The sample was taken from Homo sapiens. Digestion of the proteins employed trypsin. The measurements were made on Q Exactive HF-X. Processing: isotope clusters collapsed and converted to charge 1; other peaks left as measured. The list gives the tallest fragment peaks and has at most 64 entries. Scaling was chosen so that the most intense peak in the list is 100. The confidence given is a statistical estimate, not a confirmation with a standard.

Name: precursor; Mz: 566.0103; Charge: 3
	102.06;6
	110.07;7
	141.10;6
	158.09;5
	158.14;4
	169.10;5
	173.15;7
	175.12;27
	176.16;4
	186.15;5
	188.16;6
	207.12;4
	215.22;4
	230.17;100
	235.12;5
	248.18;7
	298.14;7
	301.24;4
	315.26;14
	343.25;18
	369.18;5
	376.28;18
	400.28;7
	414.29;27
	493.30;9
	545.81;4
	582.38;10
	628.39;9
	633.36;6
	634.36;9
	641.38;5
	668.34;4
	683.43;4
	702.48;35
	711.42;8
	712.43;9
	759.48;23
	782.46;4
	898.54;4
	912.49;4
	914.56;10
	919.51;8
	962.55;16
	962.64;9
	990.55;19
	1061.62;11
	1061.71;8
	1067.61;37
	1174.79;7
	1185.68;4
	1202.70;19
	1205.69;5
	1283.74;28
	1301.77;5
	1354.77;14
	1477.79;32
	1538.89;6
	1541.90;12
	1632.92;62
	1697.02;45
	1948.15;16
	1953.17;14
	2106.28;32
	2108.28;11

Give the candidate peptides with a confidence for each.
(+229.16)-IAPAEAPDAK(+229.16)VR
Estimated probability: 0.99

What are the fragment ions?
230.17: cleaved tag | 702.48: y4 | 175.12: y1 | 414.29: b2 | 343.25: b1 | 315.26: a1 | 914.56: y6 | 582.38: b4 | 493.30: y7 2+ | 711.42: b5 | 298.14: internal-PAE | 102.06: imm(E) | 633.36: y10-NH3 2+ | 158.09: y1-NH3 | 369.18: internal-APAE | 641.38: internal-PDAK(+229.16) | 1185.68: y9 | 683.43: a5 | 782.46: b6